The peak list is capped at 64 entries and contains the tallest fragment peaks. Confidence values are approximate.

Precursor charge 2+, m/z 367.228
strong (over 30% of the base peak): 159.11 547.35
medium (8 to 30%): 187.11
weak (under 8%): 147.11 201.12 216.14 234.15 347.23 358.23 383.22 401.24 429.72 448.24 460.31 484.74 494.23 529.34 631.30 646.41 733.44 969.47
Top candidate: SVSLLSK
Certainty: very strong, 98%
Runners-up: none
PTMs: none
Elemental formula: C32H60N8O11
Theoretical neutral mass: 732.4382 Da
Bonds covered: 6 of 6
Measured neutral mass: 732.441 Da
Order not shown by the fragments: none
Marked peaks:
147.11	y1
159.11	a2
187.11	b2
201.12	SL internal
234.15	y2
347.23	y3
358.23	prec-H2O(2+)
401.24	SLLS internal
460.31	y4
529.34	y5-H2O
547.35	y5
646.41	y6
733.44	prec

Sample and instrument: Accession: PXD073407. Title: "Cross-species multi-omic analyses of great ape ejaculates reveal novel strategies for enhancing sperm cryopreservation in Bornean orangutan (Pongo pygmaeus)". Species listed for the study: Pan troglodytes and Pongo pygmaeus. Cleavage enzyme: trypsin. Tandem mass spectra were obtained on Orbitrap Fusion.